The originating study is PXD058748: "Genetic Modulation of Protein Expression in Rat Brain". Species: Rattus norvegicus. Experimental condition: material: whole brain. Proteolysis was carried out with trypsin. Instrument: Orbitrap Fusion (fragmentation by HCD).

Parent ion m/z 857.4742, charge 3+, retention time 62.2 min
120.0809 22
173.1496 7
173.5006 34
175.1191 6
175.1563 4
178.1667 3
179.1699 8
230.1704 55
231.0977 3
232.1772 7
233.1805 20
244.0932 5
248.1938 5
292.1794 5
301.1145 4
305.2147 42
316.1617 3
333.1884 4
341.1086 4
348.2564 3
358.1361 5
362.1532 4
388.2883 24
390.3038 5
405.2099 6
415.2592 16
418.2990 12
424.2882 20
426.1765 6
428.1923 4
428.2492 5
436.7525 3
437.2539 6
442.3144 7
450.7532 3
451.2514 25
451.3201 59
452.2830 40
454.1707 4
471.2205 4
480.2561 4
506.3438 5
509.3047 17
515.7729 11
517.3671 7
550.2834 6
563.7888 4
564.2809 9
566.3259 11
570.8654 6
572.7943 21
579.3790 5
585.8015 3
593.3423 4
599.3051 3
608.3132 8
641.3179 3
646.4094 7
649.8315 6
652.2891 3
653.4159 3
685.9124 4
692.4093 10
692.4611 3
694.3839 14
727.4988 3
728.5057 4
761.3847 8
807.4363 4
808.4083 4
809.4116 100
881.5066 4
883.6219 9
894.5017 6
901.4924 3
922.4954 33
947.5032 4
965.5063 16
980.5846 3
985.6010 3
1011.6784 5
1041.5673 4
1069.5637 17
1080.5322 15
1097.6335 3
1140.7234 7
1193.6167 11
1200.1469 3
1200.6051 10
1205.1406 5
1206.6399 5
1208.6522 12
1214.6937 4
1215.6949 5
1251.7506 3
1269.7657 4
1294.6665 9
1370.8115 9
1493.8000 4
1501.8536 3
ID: (tmtpro)-FGGQDIFMTEEQK(tmtpro)K(tmtpro)
Match confidence: 99%
Modified residues: a TMTpro tag on the N-terminus, a TMTpro tag on K13 and a TMTpro tag on K14 | Theoretical neutral mass: 2569.4032 Da | Error: -0.9 ppm | Explained intensity: 47% | Backbone bonds with an ion: 13 of 13 | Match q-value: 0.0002 | Measured neutral mass: 2569.401 Da | Order not fixed by the main ion series: none
Identified fragments: 120.08 is immonium F | 231.10 is internal TE | 244.09 is internal QD | 301.11 is internal GQD | 305.21 is cleaved tag | 358.14 is internal GGQD | 424.29 is a_1 | 442.31 is y_2++ | 451.32 is y_1 | 452.28 is b_1 | 506.34 is y_3++ | 509.30 is b_2 | 566.33 is b_3 | 570.87 is y_4++ | 685.91 is y_6++ | 694.38 is b_4 | 809.41 is b_5 | 881.51 is y_9++ | 883.62 is y_2 | 894.50 is a_6 | 922.50 is b_6 | 1011.68 is y_3 | 1041.57 is a_7 | 1069.56 is b_7 | 1140.72 is y_4 | 1200.61 is b_8 | 1251.75 is y_5-H2O | 1269.77 is y_5 | 1370.81 is y_6 | 1501.85 is y_7